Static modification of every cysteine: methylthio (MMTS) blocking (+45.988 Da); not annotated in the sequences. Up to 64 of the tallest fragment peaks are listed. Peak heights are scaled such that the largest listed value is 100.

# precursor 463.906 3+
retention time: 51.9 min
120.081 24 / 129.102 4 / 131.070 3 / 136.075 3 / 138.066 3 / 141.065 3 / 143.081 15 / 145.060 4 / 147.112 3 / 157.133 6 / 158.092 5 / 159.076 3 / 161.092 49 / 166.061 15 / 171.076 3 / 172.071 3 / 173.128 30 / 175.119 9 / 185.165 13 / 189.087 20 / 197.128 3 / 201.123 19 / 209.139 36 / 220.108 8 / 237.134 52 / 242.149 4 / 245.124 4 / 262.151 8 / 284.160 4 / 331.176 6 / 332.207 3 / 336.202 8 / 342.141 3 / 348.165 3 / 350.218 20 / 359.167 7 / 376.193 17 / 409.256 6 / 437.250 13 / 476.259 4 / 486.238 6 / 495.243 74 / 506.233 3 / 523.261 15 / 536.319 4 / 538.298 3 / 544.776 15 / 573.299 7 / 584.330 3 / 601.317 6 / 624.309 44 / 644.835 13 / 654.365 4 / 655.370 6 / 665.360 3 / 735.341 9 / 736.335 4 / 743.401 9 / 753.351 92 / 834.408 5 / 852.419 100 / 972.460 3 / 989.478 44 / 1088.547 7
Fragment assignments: 120.081 imm(F) | 158.092 y1-NH3+ | 161.092 a2+ | 171.076 b2-H2O+ | 173.128 int(SI-CO) | 175.119 y1+ | 189.087 b2+ | 201.123 int(SI) | 209.139 int(VH-CO) | 237.134 int(VH) | 245.124 y2-NH3+ | 262.151 y2+ | 284.160 b3-H2O+ | 336.202 int(VHV) | 350.218 int(IVH) | 359.167 y3-NH3+ | 376.193 y3+ | 437.250 int(SIVH) | 486.238 y8-H2O++ | 495.243 y8++ | 506.233 y4-NH3+ | 523.261 y4+ | 538.298 b5+ | 544.776 y9++ | 601.317 y10++ | 624.309 y5+ | 644.835 y11++ | 735.341 y6-H2O+ | 753.351 y6+ | 834.408 y7-H2O+ | 852.419 y7+ | 972.460 y8-NH3+ | 989.478 y8+ | 1088.547 y9+
What it could be: {"TSIVHVETFNSR": "99%"}
Mods: none; Formula: C60H96N18O20; Intensity explained: 83%; Backbone bonds with an ion: 11 of 11; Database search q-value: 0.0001; Source protein: Calcium-transporting ATPase (AXG93_4492s1310, A0A176W5D5); Measured neutral mass: 1388.696 Da

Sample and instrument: Derived from Marchantia polymorpha. Cleavage enzyme: trypsin. Precursors were fragmented using HCD; instrument: Orbitrap Exploris 480.